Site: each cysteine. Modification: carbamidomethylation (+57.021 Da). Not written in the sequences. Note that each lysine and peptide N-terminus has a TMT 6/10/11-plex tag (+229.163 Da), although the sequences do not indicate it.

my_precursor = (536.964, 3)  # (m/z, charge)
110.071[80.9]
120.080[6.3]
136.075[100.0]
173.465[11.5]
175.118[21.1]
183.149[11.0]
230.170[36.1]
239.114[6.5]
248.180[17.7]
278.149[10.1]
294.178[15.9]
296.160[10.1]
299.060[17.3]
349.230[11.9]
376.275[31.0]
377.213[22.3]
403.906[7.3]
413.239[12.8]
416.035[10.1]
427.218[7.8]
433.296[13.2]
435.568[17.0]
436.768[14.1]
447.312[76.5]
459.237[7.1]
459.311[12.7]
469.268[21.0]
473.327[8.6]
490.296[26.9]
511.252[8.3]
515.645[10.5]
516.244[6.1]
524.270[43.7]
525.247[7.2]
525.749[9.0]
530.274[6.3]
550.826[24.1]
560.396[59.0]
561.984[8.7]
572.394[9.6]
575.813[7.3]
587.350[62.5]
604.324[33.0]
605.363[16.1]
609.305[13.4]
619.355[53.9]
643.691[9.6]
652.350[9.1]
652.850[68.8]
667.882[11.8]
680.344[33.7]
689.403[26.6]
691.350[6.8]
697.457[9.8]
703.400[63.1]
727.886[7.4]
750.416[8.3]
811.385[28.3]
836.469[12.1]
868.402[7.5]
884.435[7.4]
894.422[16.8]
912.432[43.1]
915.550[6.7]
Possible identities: {"YSEAMTHLAK": 0.99}
Molecular formula: C66[13C]8H119N15[15N]2O20S
Matched intensity: 43%
Bond coverage: 8 of 9
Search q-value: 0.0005
Protein match: SET domain-containing protein (CTHT_0055420, G0SC03)
Species: Chaetomium thermophilum
Order not fixed by the main ion series: Y1-S2
Fragment matches: [(376.28, "y1"), (447.31, "y2"), (560.40, "y3"), (697.46, "y4"), (349.23, "y4++"), (377.21, "y8+++"), (609.31, "b3"), (680.34, "b4"), (811.39, "b5"), (912.43, "b6"), (525.25, "b7++"), (894.42, "b6-H2O"), (516.24, "b7-H2O++"), (652.35, "a4"), (884.44, "a6"), (110.07, "H immonium"), (136.08, "Y immonium"), (230.17, "whole tag"), (525.75, "b7++ 13C")]

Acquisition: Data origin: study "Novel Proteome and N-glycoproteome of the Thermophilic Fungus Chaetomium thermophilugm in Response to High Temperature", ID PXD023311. The sample was taken from Thermochaetoides thermophila. Conditions of this sample: strain: CGMCC 3.17990; material: mycelium; medium: CCM medium; time: 3 days growth; temperature: 30, 50 and 55 °C mixed in one TMT set; fraction: 9. Proteins were digested with trypsin. Spectra from Q Exactive Plus, fragmentation method HCD.